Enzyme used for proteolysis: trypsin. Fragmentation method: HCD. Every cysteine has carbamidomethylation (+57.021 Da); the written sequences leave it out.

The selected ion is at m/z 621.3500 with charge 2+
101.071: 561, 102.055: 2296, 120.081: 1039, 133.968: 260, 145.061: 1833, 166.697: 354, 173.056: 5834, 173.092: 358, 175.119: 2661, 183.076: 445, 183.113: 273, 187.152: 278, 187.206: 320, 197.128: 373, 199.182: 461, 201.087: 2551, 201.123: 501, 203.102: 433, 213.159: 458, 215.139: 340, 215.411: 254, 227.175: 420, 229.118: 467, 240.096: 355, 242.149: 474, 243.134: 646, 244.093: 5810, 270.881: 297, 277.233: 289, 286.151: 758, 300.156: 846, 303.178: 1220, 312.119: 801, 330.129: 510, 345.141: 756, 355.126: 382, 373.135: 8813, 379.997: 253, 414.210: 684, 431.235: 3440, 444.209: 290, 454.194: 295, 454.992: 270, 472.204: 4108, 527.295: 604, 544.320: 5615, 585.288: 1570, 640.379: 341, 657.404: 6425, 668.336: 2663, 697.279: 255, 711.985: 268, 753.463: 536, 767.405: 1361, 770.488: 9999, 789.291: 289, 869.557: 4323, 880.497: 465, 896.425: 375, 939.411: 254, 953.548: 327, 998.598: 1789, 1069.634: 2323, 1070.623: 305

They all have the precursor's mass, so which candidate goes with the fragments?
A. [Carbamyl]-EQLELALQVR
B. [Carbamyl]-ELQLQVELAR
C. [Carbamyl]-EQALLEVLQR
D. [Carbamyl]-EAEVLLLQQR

Answer: D

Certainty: confident, 99%
Fragment annotation:
imm Q	101.071
imm E	102.055
a1	145.061
b1	173.056
internal-AE-CO	173.092
y1	175.119
internal-AE-H2O	183.076
internal-LL-CO	199.182
internal-AE	201.087
internal-EV-CO	201.123
internal-VL	213.159
internal-LL	227.175
internal-EV	229.118
internal-LQ	242.149
b2	244.093
y2-NH3	286.151
internal-AEV	300.156
y2	303.178
a3	345.141
b3-H2O	355.126
b3	373.135
y3-NH3	414.210
y3	431.235
a4	444.209
b4-H2O	454.194
b4	472.204
y4-NH3	527.295
y4	544.320
b5	585.288
y5-NH3	640.379
y5	657.404
y6-NH3	753.463
y6	770.488
y7	869.557
y8	998.598
y9	1069.634